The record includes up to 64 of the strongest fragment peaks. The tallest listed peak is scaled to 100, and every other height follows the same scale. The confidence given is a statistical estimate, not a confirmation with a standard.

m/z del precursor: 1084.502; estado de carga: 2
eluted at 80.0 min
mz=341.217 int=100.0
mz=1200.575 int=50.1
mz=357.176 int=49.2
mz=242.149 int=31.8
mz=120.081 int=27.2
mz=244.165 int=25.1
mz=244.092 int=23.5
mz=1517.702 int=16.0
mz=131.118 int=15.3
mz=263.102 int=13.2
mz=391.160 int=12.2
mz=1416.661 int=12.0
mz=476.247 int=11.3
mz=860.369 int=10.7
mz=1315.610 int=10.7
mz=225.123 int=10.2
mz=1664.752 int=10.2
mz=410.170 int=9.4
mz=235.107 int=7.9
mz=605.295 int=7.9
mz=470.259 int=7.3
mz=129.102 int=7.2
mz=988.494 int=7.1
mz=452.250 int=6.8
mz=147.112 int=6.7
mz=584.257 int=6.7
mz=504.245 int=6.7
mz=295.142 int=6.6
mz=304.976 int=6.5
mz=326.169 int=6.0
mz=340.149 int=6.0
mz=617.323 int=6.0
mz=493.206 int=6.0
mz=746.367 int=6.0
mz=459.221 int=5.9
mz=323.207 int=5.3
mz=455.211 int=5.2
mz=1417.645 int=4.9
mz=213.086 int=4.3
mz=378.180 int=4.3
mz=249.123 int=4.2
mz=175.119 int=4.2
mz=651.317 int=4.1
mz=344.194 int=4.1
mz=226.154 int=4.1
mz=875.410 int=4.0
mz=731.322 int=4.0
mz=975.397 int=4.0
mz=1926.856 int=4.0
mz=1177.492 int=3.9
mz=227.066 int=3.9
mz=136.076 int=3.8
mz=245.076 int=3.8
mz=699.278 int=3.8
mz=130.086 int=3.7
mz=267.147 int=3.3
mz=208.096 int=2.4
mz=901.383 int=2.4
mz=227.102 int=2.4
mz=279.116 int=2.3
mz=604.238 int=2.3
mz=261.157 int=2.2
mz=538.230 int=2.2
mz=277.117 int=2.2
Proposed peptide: LQDFFTTDPDLEEFEPPK
How sure: very strong
Mods: none; Elemental formula: C100H142N20O34; Share of listed intensity explained: 82%; Backbone bonds with an ion: 14 of 17; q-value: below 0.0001; Precursor neutral mass: 2166.989 Da; Residues whose order the peaks leave open: L1-Q2, P9-D10
Fragment annotation:
mz=341.217 int=100.0 (y(3))
mz=1200.575 int=50.1 (y(10))
mz=357.176 int=49.2 (b(3))
mz=242.149 int=31.8 (b(2))
mz=120.081 int=27.2 (Imm-F)
mz=244.165 int=25.1 (y(2))
mz=244.092 int=23.5 (int. QD)
mz=1517.702 int=16.0 (y(13))
mz=131.118 int=15.3 (unassigned)
mz=263.102 int=13.2 (int. DF)
mz=391.160 int=12.2 (int. QDF)
mz=1416.661 int=12.0 (unassigned)
mz=476.247 int=11.3 (a(4))
mz=860.369 int=10.7 (unassigned)
mz=1315.610 int=10.7 (y(11))
mz=225.123 int=10.2 (b(2)-NH3)
mz=1664.752 int=10.2 (y(14))
mz=410.170 int=9.4 (int. DFF)
mz=235.107 int=7.9 (int. DF-CO)
mz=605.295 int=7.9 (unassigned)
mz=470.259 int=7.3 (y(4))
mz=129.102 int=7.2 (y(1)-H2O)
mz=988.494 int=7.1 (y(8))
mz=452.250 int=6.8 (y(4)-H2O)
mz=147.112 int=6.7 (y(1))
mz=584.257 int=6.7 (int. PDLEE)
mz=504.245 int=6.7 (b(4))
mz=295.142 int=6.6 (int. FF)
mz=304.976 int=6.5 (unassigned)
mz=326.169 int=6.0 (int. PDL)
mz=340.149 int=6.0 (b(3)-NH3)
mz=617.323 int=6.0 (y(5))
mz=493.206 int=6.0 (unassigned)
mz=746.367 int=6.0 (y(6))
mz=459.221 int=5.9 (unassigned)
mz=323.207 int=5.3 (y(3)-H2O)
mz=455.211 int=5.2 (int. PDLE)
mz=1417.645 int=4.9 (unassigned)
mz=213.086 int=4.3 (int. DP)
mz=378.180 int=4.3 (unassigned)
mz=249.123 int=4.2 (int. FT)
mz=175.119 int=4.2 (unassigned)
mz=651.317 int=4.1 (b(5))
mz=344.194 int=4.1 (unassigned)
mz=226.154 int=4.1 (y(2)-H2O)
mz=875.410 int=4.0 (y(7))
mz=731.322 int=4.0 (int. PDLEEF)
mz=975.397 int=4.0 (unassigned)
mz=1926.856 int=4.0 (y(16))
mz=1177.492 int=3.9 (unassigned)
mz=227.066 int=3.9 (unassigned)
mz=136.076 int=3.8 (unassigned)
mz=245.076 int=3.8 (unassigned)
mz=699.278 int=3.8 (unassigned)
mz=130.086 int=3.7 (y(1)-NH3)
mz=267.147 int=3.3 (int. FF-CO)
mz=208.096 int=2.4 (unassigned)
mz=901.383 int=2.4 (unassigned)
mz=227.102 int=2.4 (int. EP)
mz=279.116 int=2.3 (unassigned)
mz=604.238 int=2.3 (unassigned)
mz=261.157 int=2.2 (unassigned)
mz=538.230 int=2.2 (int. QDFF)
mz=277.117 int=2.2 (int. EF)

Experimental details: In terms of species, the sample is from Mus musculus. The sample: material: male germ cells; fraction: fraction 1. Protein cleavage by trypsin. Measured on Q Exactive HF (HCD).